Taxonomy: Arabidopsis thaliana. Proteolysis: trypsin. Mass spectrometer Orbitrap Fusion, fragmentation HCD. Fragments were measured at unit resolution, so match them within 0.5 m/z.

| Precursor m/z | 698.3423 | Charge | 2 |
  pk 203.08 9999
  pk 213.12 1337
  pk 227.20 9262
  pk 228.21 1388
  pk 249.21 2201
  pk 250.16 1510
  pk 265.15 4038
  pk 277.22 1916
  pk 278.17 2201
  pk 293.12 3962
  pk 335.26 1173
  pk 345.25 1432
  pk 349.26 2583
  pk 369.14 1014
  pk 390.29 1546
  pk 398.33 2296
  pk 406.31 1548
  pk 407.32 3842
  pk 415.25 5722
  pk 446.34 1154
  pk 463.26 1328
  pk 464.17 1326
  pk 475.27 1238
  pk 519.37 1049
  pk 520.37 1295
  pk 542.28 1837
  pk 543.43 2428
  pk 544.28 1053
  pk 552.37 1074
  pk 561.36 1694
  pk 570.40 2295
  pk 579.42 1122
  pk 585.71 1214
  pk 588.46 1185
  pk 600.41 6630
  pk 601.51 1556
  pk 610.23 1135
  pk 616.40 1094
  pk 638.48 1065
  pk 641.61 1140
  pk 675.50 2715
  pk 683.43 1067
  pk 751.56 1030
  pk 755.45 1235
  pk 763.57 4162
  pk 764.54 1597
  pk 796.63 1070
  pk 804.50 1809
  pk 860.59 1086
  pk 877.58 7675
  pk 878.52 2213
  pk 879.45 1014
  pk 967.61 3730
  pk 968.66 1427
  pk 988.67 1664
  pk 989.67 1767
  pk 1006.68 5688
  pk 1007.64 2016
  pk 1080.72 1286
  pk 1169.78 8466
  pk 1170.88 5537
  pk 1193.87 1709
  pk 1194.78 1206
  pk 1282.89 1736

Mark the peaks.
y2: 203.08
y4: 415.25
y5: 543.43
y6: 600.41
y7: 763.57
y8: 877.58
y9: 1006.68
y10: 1169.78
y10(2+): 585.71
y11: 1282.89
b2: 227.20
b3: 390.29
b4: 519.37
b6: 796.63
b10: 1193.87
y8-NH3: 860.59
y9-H2O: 988.67
b5-NH3: 616.40
y5 M+1: 544.28
y6 M+1: 601.51
y7 M+1: 764.54
y8 M+1: 878.52
y9 M+1: 1007.64
y10 M+1: 1170.88
b10 M+1: 1194.78

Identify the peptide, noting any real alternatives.
ILYENYGKPDPS
Chance of being right: 99%
Other candidates: none found

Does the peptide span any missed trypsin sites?
None.

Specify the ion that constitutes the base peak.
What appears at m/z 203.08 is y2, namely the last 2 residues (PS), charge 1+.